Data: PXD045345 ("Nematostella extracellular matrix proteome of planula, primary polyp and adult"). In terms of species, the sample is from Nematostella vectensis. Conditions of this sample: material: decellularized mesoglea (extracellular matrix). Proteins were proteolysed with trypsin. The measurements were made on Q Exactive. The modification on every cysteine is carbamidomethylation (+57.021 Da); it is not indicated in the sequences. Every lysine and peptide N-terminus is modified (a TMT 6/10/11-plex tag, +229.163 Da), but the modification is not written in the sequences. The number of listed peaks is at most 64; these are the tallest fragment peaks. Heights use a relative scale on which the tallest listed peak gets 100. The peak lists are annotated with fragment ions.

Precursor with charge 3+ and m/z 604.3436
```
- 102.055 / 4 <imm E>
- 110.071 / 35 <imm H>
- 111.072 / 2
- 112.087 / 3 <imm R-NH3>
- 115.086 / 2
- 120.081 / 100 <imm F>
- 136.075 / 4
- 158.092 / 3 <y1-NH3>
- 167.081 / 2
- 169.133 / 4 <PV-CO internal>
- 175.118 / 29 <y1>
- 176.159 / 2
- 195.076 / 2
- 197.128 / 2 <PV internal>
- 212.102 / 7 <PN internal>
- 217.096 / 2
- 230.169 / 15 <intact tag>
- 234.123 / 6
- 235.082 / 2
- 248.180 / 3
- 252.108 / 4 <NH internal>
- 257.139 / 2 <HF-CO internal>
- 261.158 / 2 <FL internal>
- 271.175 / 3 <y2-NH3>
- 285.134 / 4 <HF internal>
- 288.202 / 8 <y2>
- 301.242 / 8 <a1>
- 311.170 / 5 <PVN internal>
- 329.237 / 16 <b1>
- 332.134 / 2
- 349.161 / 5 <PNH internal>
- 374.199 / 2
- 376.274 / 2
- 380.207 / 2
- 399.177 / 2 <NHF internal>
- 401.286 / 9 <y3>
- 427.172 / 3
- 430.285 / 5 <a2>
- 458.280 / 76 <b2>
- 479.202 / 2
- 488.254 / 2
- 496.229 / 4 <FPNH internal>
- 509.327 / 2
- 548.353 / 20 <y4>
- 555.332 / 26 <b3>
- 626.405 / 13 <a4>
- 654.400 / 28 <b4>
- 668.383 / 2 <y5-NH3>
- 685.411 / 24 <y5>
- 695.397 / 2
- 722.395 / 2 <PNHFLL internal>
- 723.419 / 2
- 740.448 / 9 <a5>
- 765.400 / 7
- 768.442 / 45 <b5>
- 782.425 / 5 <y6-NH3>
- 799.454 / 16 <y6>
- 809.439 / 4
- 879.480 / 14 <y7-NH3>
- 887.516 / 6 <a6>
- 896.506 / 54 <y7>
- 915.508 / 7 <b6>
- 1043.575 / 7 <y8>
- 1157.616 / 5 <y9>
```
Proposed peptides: {"VEPVNFPNHFLLR": "high"}
Monoisotopic mass: 1810.0093 Da
Explained intensity: 91%
Bonds covered: 12 of 12
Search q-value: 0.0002
Measured neutral mass: 1810.009 Da
Residues the ladder does not order: none